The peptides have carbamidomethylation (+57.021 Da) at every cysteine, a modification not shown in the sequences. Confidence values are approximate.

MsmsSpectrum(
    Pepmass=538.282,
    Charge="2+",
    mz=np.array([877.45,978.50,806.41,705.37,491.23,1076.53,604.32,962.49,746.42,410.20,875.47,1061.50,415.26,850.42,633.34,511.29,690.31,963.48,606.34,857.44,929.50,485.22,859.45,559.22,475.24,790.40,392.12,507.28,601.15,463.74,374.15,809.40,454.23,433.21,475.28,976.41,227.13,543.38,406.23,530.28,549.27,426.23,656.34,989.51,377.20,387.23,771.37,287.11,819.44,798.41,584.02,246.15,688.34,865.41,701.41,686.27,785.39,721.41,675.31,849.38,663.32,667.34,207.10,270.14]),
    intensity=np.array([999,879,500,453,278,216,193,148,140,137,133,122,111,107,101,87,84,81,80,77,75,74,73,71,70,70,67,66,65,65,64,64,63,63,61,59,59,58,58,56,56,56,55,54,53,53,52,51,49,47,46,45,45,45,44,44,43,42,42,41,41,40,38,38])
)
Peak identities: 491.23: y4; 604.32: y5 +I; 705.37: y6 +T; 806.41: y7 +T; 877.45: y8 +A; 978.50: y9 +T; 270.14: b3 +PTA; 688.34: y6-NH3; 859.45: y8-H2O; 454.23: b5-H2O
Possible peptides:
1. PTATTIGMQR	0.99
Modifications: none
Monoisotopic mass: 1074.5492 Da
Share of listed intensity explained: 48%
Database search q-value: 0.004

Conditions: Species: Mus musculus. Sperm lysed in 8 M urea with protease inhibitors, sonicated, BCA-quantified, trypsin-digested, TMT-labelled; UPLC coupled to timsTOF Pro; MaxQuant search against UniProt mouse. Sample conditions: material: sperm from caudal epididymis; time: 8 weeks old; multiplexed genotypes: Tmem232 knockout and wild type. Digest: trypsin. The experiment used timsTOF Pro as its mass spectrometer. Note that fragments of known charge are reported as if singly charged.